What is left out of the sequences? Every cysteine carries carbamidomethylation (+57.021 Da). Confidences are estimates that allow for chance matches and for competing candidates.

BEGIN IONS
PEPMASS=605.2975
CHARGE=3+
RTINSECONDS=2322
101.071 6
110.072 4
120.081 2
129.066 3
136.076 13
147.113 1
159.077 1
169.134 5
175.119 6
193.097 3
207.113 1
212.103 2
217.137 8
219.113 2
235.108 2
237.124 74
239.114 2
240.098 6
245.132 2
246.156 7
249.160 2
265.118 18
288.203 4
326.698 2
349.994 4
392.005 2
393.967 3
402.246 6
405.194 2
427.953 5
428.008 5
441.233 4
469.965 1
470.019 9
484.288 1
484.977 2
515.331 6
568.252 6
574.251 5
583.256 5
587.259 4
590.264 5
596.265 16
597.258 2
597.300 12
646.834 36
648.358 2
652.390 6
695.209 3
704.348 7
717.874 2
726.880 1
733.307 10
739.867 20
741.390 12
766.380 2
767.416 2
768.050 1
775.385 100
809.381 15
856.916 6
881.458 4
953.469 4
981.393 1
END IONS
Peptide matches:
1) TYAADVRLDPDTAYSR | 0.99
PTMs: none
Elemental formula: C78H120N22O28
Calculated mass: 1812.8642 Da
Share of listed intensity explained: 61%
Protein match: E3 ubiquitin-protein ligase TRIM68 (TRIM68, Q6AZZ1)
Precursor neutral mass: 1812.871 Da
Order not fixed by the main ion series: V6-D9, P10-D11, T12-S15
Identified fragments:
m/z 175.119: y_1
m/z 597.300: y_5
m/z 809.381: y_7
m/z 405.194: y_7²⁺
m/z 646.834: y_11²⁺
m/z 704.348: y_12²⁺
m/z 739.867: y_13²⁺
m/z 775.385: y_14²⁺
m/z 856.916: y_15²⁺
m/z 265.118: b_2
m/z 766.380: y_14-H2O²⁺
m/z 237.124: a_2
m/z 207.113: internal-YA-CO
m/z 235.108: internal-YA
m/z 484.288: internal-DVRL
m/z 136.076: Y immonium

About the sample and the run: The sample comes from Homo sapiens. Recorded for this sample: strain: U2OS; material: cells; method: Q Exactive HF; fraction: F2. The peptides come from proteins digested with trypsin. Fragmentation mode: HCD.